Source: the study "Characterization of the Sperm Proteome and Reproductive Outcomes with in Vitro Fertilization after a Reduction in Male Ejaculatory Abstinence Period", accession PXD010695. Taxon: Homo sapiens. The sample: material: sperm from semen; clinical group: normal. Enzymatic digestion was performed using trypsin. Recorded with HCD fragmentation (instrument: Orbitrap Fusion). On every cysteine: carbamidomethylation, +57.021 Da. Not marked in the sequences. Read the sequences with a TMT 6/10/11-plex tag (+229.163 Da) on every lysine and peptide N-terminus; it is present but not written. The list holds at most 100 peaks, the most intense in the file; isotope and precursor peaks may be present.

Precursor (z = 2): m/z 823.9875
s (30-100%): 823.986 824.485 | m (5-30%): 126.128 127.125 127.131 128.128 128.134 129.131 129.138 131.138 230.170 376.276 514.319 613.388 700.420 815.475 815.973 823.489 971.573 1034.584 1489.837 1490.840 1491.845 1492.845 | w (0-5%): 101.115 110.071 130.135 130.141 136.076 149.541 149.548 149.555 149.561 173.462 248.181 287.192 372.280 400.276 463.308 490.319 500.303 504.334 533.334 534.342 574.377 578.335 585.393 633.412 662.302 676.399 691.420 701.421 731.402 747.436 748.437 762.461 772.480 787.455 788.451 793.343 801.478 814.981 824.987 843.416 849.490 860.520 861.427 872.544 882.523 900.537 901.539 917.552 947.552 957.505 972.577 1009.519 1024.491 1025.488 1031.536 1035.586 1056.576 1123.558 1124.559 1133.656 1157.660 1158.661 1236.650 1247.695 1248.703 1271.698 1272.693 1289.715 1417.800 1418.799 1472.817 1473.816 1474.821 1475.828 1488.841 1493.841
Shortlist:
1. GLNVSSLAWNK [very strong]
PTMs: only the fixed ones
Precursor error: +2.9 ppm
Intensity explained: 77%
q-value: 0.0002
Taxon: Homo sapiens
Precursor neutral mass: 1645.960 Da
Stretches of unproven order: none
Labelled peaks:
y1 +K	376.276
y2 +N	490.319
y3 +W	676.399
y4 +A	747.436
y5 +L	860.520
y6 +S	947.552
y7 +S	1034.584
y8 +V	1133.656
y9 +N	1247.695
b1 +G	287.192
b2 +L	400.276
b3 +N	514.319
b4 +V	613.388
b5 +S	700.420
b6 +S	787.455
b7 +L	900.537
b8 +A	971.573
b9 +W	1157.660
b10 +N	1271.698
b7-H2O	882.523
a2	372.280
a4	585.393
a7	872.544
precursor-H2O²⁺	814.981
precursor-NH3²⁺	815.475
precursor²⁺	823.986
whole tag	230.170
reporter ion	126.128
reporter ion	127.125
reporter ion	127.131
reporter ion	128.128
reporter ion	128.134
reporter ion	129.131
reporter ion	129.138
reporter ion	130.135
reporter ion	130.141
reporter ion	131.138
b5 M+1	701.421
y4 M+1	748.437
b6 M+1	788.451
precursor-NH3²⁺ M+1	815.973
precursor²⁺ M+1	824.485
precursor²⁺ M+2	824.987
b7 M+1	901.539
b8 M+1	972.577
y7 M+1	1035.586
b9 M+1	1158.661
y9 M+1	1248.703
b10 M+1	1272.693